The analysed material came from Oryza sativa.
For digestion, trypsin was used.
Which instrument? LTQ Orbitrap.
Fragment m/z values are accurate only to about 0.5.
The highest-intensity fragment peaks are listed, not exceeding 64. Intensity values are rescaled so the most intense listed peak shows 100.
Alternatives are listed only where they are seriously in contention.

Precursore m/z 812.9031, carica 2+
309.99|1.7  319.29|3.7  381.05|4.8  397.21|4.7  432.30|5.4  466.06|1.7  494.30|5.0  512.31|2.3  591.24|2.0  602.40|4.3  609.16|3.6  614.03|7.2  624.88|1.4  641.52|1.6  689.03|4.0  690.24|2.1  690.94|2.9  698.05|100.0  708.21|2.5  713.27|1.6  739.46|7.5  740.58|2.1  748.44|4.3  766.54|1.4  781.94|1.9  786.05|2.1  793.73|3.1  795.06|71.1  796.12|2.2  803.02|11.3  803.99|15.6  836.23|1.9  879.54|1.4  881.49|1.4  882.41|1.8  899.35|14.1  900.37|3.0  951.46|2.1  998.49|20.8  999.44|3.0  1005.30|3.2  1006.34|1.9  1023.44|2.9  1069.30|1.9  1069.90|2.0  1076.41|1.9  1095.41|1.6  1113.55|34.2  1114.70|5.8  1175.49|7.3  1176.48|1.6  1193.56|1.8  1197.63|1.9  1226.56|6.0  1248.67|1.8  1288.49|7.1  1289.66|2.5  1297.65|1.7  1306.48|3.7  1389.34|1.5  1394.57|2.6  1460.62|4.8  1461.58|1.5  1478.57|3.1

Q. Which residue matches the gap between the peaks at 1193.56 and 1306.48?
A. A difference of 112.92 is observed; it matches leucine or isoleucine (L/I), residue mass 113.08.

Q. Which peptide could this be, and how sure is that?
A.
1) ETPAIDVC[+57.0215]HGLLGDK, probability 0.99

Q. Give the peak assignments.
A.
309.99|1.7 [n/a]  319.29|3.7 [y3]  381.05|4.8 [b4-H2O]  397.21|4.7 [n/a]  432.30|5.4 [y4]  466.06|1.7 [n/a]  494.30|5.0 [b5-H2O]  512.31|2.3 [b5]  591.24|2.0 [n/a]  602.40|4.3 [y6]  609.16|3.6 [b6-H2O]  614.03|7.2 [y11++]  624.88|1.4 [n/a]  641.52|1.6 [n/a]  689.03|4.0 [n/a]  690.24|2.1 [n/a]  690.94|2.9 [n/a]  698.05|100.0 [y13++]  708.21|2.5 [n/a]  713.27|1.6 [n/a]  739.46|7.5 [y7]  740.58|2.1 [y7 M+1]  748.44|4.3 [y14++]  766.54|1.4 [n/a]  781.94|1.9 [n/a]  786.05|2.1 [n/a]  793.73|3.1 [n/a]  795.06|71.1 [n/a]  796.12|2.2 [n/a]  803.02|11.3 [n/a]  803.99|15.6 [prec-H2O++]  836.23|1.9 [n/a]  879.54|1.4 [n/a]  881.49|1.4 [n/a]  882.41|1.8 [n/a]  899.35|14.1 [y8]  900.37|3.0 [y8 M+1]  951.46|2.1 [n/a]  998.49|20.8 [y9]  999.44|3.0 [y9 M+1]  1005.30|3.2 [n/a]  1006.34|1.9 [n/a]  1023.44|2.9 [b9]  1069.30|1.9 [n/a]  1069.90|2.0 [n/a]  1076.41|1.9 [n/a]  1095.41|1.6 [n/a]  1113.55|34.2 [y10]  1114.70|5.8 [y10 M+1]  1175.49|7.3 [b11-H2O]  1176.48|1.6 [b11-H2O M+1]  1193.56|1.8 [b11]  1197.63|1.9 [n/a]  1226.56|6.0 [y11]  1248.67|1.8 [n/a]  1288.49|7.1 [n/a]  1289.66|2.5 [n/a]  1297.65|1.7 [n/a]  1306.48|3.7 [b12]  1389.34|1.5 [n/a]  1394.57|2.6 [y13]  1460.62|4.8 [b14-H2O]  1461.58|1.5 [b14-H2O M+1]  1478.57|3.1 [b14]

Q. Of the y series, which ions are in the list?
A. y3, y4, y6, y7, y8, y9, y10, y11, y13 and y14.

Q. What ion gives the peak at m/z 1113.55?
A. The ion y10 gives the peak at m/z 1113.55; it corresponds to the last 10 residues (DVCHGLLGDK), charge 1+.

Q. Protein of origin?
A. UDP-glucose 6-dehydrogenase 3 (UGD3, Q9AUV6), residues 343 to 357; the same sequence is also encoded elsewhere (other genes: 2).